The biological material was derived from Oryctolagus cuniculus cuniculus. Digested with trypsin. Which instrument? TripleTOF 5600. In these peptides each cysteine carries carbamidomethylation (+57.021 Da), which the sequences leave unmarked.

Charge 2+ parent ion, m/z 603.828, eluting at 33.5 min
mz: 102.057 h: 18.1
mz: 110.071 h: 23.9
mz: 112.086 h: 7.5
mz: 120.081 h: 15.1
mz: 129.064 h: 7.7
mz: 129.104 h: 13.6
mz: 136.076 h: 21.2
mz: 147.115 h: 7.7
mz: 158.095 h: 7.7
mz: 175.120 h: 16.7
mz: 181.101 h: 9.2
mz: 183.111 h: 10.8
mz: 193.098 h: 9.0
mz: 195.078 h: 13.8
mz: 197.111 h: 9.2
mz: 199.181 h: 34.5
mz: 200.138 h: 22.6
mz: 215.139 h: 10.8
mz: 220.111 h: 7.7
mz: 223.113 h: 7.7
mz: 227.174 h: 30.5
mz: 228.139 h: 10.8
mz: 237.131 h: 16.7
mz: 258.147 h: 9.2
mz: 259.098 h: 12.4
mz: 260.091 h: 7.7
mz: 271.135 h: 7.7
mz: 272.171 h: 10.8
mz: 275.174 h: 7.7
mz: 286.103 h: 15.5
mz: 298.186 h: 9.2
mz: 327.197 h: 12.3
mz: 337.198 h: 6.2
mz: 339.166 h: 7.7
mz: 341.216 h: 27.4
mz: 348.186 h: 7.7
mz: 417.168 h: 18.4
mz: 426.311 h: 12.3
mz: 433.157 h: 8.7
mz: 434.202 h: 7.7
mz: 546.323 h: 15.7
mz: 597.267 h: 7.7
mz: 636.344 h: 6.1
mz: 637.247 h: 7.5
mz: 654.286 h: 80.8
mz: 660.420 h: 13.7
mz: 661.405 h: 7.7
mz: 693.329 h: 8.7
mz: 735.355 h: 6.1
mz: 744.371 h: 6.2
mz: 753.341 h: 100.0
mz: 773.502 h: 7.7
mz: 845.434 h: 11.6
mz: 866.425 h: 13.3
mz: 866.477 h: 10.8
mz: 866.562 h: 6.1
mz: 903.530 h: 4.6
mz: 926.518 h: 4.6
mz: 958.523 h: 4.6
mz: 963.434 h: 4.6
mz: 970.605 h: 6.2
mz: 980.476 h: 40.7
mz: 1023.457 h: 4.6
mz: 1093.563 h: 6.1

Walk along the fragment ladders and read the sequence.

Precursor record: m/z 603.828 | charge 2+ | neutral mass 1205.641 Da.

Starting from water plus a proton (19.018), the y series reads from the C-terminus:
y1 175.120: +156.102 = R
y? 434.202: +259.082 = possibly C(+57.02) + V, or M + Q
y? 597.267: +163.065 = Y
y? 654.286: +57.019 = G
y? 753.341: +99.055 = V
y? 866.425: +113.084 = L/I
y? 980.476: +114.051 = N
y? 1093.563: +113.087 = L/I
How far from the last y ion to MH+? 113.09 = L/I

We read the b series from the N-terminus, starting from a proton (1.007):
b2 227.174: +226.167 = perhaps L/I + L/I
b3 341.216: +114.042 = N

Combined: LLNLVGY{259.082}R. These steps give only the mass of each gap. L stands for leucine or isoleucine, which have the same mass.

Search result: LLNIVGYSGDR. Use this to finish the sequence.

The gap of 259.082 is SGD, calculated 259.080.
Peptide mass: 1205.640 Da (calculated).

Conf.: 0.99
Annotated peaks: immonium R-NH3 = 112.09, immonium Y = 136.08, y1-NH3 = 158.10, y1 = 175.12, a2 = 199.18, b2 = 227.17, b3 = 341.22, y4-NH3 = 417.17, y4 = 434.20, y5 = 597.27, y6-NH3 = 637.25, y6 = 654.29, y7-H2O = 735.36, y7 = 753.34, y8 = 866.43, y9-NH3 = 963.43, y9 = 980.48, y10 = 1093.56